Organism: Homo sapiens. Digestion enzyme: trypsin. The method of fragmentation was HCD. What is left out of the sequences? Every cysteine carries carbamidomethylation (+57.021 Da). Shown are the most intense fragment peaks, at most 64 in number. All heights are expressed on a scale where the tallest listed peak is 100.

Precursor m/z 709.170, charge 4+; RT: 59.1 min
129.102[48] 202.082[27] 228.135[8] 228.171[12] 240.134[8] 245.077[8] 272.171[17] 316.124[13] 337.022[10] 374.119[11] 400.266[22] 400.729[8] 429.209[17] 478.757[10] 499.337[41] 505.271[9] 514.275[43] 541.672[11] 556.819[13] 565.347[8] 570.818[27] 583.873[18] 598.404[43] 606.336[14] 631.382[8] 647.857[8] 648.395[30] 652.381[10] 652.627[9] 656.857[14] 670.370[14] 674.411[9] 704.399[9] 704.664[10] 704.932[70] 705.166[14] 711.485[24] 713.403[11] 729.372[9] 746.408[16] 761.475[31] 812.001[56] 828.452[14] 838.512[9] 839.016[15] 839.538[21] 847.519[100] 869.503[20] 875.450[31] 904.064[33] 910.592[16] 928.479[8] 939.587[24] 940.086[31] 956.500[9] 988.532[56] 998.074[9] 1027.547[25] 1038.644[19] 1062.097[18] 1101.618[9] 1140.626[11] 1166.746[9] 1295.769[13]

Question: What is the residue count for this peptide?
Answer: Length: 25 residues.

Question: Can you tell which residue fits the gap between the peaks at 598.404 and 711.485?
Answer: The match is leucine or isoleucine (L/I): gap 113.081, residue mass 113.084.

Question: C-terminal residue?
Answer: R, that is, arginine.

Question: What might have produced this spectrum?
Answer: VKKEDEVQAIATLIEKQAQIVVKPR - 0.98

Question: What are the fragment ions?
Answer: 847.519 = y15++, 704.932 = y12++, 812.001 = y14++, 598.404 = y5+, 514.275 = b9++, 499.337 = y4+, 904.064 = y16++, 940.086 = y17++ isotope, 761.475 = y13++, 648.395 = y11++, 570.818 = b10++, 1027.547 = b9+, 711.485 = y6+, 939.587 = y17++, 400.266 = y3+, 839.538 = y7+, 869.503 = y23+++, 1038.644 = y9+, 583.873 = y10++, 1062.097 = b19++, 272.171 = y2+, 910.592 = y8+, 839.016 = y15-NH3++, 606.336 = b11++, 828.452 = b7+, 656.857 = b12++, 1295.769 = y11+, 228.171 = b2+, 374.119 = internal-EDE, 541.672 = y14+++, 713.403 = b13++, 1140.626 = b10+, 704.664 = p-H2O++++, 478.757 = b8++, 652.381 = y23++++, 956.500 = b8+, 1166.746 = y10+, 998.074 = b18++, 838.512 = y15-H2O++, 505.271 = b9-H2O++, 729.372 = b6+, 704.399 = b13-H2O++, 652.627 = y23++++ isotope, 565.347 = y15+++, 228.135 = internal-VQ, 647.857 = b12-H2O++, 245.077 = internal-ED